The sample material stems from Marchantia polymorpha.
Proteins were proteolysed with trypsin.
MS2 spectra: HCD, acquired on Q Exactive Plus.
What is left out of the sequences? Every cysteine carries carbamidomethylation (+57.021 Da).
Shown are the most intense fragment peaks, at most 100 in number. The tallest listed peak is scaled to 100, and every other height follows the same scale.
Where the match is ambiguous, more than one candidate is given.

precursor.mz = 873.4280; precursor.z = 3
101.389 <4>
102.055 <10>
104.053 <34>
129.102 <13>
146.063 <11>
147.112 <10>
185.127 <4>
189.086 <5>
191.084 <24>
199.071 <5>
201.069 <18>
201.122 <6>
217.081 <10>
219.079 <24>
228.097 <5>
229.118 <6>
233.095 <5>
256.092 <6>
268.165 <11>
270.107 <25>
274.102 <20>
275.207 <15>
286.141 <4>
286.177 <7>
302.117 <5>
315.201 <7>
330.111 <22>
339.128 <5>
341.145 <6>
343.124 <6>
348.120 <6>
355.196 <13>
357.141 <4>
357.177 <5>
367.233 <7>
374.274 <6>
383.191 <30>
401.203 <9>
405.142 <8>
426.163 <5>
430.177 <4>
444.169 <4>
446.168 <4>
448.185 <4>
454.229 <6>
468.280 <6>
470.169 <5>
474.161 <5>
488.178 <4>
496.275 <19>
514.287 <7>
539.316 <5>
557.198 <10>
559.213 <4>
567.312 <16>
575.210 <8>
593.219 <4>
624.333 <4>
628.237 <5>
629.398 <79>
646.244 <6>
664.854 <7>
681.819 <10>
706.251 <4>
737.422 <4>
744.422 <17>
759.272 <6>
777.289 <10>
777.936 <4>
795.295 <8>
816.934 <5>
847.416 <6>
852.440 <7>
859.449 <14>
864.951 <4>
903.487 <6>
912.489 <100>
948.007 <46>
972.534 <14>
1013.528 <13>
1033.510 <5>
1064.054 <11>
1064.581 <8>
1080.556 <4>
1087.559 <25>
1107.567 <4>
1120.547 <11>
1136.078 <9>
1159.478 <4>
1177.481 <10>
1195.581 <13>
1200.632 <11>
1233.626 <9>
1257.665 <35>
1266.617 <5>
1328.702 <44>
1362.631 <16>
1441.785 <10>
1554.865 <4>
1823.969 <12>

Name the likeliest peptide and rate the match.
MSEGSTMAPGDLIAGLDLDDPSAVKK
Assignment confidence: confident, 99%
Other candidates: none in contention

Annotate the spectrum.
102.06 → Imm-E
104.05 → Imm-M
129.10 → y1-H2O
147.11 → y1
185.13 → internal IA
189.09 → internal ST
191.08 → a2
199.07 → internal SE-H2O
201.07 → b2-H2O
201.12 → internal DL-CO
217.08 → internal SE
219.08 → b2
229.12 → internal DL
233.10 → internal TM
256.09 → internal SEG-H2O
270.11 → internal PGD
274.10 → internal SEG
275.21 → y2
286.14 → internal GDL
315.20 → y6^2
330.11 → b3-H2O
341.15 → internal APGD
348.12 → b3
355.20 → internal PSAV
357.18 → internal AGLD
374.27 → y3
383.19 → internal PGDL
405.14 → b4
474.16 → b5-H2O
496.28 → internal PGDLI
567.31 → internal PGDLIA
575.21 → b6-H2O
593.22 → b6
629.40 → y6
664.85 → y13^2
706.25 → b7-H2O
744.42 → y7
777.29 → b8-H2O
777.94 → y15^2
795.30 → b8
859.45 → y8
903.49 → y18-H2O^2
912.49 → y18^2
948.01 → y19^2
972.53 → y9
1013.53 → y20^2
1064.05 → y21^2
1087.56 → y10
1107.57 → y22^2
1136.08 → y23^2
1159.48 → b12-H2O
1177.48 → b12
1257.67 → y12
1328.70 → y13
1441.79 → y14
1554.87 → y15
1823.97 → y18

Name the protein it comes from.
Uncharacterized protein (AXG93_399s1250, A0A176WL04), residues 725 to 750.

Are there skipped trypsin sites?
1 missed, following K25.

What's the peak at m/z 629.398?
The m/z 629.398 peak is y6, meaning the last 6 residues (PSAVKK), charge 1+.

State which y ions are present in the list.
y1, y2, y3, y6, y7, y8, y9, y10, y12, y13, y14, y15, y18, y19, y20, y21, y22 and y23.